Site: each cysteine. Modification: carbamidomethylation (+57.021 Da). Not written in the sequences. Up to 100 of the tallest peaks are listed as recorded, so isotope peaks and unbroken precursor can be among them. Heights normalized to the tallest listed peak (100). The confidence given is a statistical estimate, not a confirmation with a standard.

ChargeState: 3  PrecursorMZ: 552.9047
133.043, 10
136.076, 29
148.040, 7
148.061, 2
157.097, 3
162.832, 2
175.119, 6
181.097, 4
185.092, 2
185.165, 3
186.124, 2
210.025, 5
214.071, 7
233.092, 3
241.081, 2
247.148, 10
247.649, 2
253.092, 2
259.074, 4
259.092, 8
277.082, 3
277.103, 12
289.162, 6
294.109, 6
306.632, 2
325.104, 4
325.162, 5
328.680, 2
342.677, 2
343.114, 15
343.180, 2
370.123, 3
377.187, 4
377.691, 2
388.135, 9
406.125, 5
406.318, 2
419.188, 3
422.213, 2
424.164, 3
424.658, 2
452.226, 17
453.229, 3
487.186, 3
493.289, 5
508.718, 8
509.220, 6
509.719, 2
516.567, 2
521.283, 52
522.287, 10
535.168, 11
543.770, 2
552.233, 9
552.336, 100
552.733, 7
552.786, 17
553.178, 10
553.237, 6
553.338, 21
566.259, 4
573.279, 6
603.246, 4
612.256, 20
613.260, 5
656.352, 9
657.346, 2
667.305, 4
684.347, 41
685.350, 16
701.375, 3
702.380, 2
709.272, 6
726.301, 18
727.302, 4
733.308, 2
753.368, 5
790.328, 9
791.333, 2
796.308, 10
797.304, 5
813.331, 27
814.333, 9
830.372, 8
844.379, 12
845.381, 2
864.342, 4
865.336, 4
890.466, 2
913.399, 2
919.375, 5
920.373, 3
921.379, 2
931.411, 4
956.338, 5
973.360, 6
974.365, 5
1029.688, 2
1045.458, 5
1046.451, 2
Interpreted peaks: 175.119 y1, 289.162 y2, 452.226 y3, 612.256 y4, 306.632 y4^2, 726.301 y5, 813.331 y6, 973.360 y7, 487.186 y7^2, 325.162 b3, 422.213 b4, 521.283 b5, 684.347 b6, 342.677 b6^2, 844.379 b7, 931.411 b8, 1045.458 b9, 603.246 b10^2, 709.272 y5-NH3, 796.308 y6-NH3, 956.338 y7-NH3, 913.399 b8-H2O, 493.289 a5, 656.352 a6, 133.043 imm. C(cam), 136.076 imm. Y, 453.229 y3 13C, 522.287 b5 13C, 613.260 y4 13C, 685.350 b6 13C, 727.302 y5 13C, 814.333 y6 13C, 845.381 b7 13C, 974.365 y7 13C
Proposed peptide: [-17.0265]-QGRPVYCSNCYNR
Certainty: 99%
Theoretical neutral mass: 1655.6933 Da
Precursor error: -0.6 ppm
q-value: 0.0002
Source protein: Zinc-binding protein (cbdbB26, A0A916KMY3)
Protein positions: 89-101
Taxon: Dehalococcoides mccartyi
Neutral mass: 1655.692 Da
Order taken from the database: Q1-R3
Likely interfering peptide: EM[+15.9949]YTFEDR [z=2] - 419.188 y3, 566.259 y4, 667.305 y5, 830.372 y6

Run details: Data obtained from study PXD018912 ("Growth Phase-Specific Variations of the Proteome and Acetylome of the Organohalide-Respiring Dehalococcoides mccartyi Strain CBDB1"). Organism: Dehalococcoides mccartyi CBDB1. Experimental condition: strain: CBDB1; material: cells; medium: carbonate-buffered synthetic medium with acetate, hydrogen and 1,2,3-trichlorobenzene. The protease here was trypsin.